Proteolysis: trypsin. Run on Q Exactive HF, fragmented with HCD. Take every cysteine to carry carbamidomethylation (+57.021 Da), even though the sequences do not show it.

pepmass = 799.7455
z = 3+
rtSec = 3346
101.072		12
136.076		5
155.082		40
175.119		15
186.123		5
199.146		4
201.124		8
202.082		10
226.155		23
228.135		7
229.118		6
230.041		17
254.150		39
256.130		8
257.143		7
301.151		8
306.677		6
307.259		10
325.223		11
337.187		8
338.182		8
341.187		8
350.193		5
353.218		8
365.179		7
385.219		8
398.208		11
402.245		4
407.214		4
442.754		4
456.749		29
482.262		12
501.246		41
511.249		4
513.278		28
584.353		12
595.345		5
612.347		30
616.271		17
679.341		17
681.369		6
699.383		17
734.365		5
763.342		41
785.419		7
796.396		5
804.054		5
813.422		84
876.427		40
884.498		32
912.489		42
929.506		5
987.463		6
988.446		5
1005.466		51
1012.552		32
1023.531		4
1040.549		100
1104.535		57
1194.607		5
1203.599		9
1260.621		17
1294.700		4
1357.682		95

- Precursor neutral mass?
  2396.215 Da, calculated as (m/z − 1.00728) × 3.

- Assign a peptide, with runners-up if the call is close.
  RDLQVSNVQPGVVELFDYYR (99%)

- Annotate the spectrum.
  101.072 → Imm-Q
136.076 → Imm-Y
155.082 → int(PG)
175.119 → y_1
199.146 → int(VV)
201.124 → int(DL-CO)
202.082 → int(SN)
228.135 → int(QV)
229.118 → int(DL)
254.150 → int(PGV)
257.143 → b_4++
301.151 → int(VSN)
306.677 → b_5++
338.182 → y_2
341.187 → b_6-H2O++
350.193 → b_6++
353.218 → int(PGVV)
385.219 → b_3
398.208 → b_7-H2O++
407.214 → b_7++
456.749 → b_8++
482.262 → int(PGVVE)
501.246 → y_3
513.278 → b_4
584.353 → a_5
595.345 → int(PGVVEL)
612.347 → b_5
616.271 → y_4
679.341 → y_11++
681.369 → b_6-H2O
699.383 → b_6
734.365 → y_12-H2O++
763.342 → y_5
796.396 → b_7-NH3
813.422 → b_7
876.427 → y_6
884.498 → a_8
912.489 → b_8
987.463 → y_7-H2O
988.446 → y_7-NH3
1005.466 → y_7
1012.552 → a_9
1023.531 → b_9-NH3
1040.549 → b_9
1104.535 → y_8
1203.599 → y_9
1260.621 → y_10
1357.682 → y_11

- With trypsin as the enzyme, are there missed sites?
  n = 1; after R1.

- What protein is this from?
  Alpha-2-macroglobulin 2 splicing variant 1 (A0A6B0VH44), residues 1511 to 1530.

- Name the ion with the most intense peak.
  m/z 1040.549 corresponds to b_9, i.e. the first 9 residues (RDLQVSNVQ), charge 1+.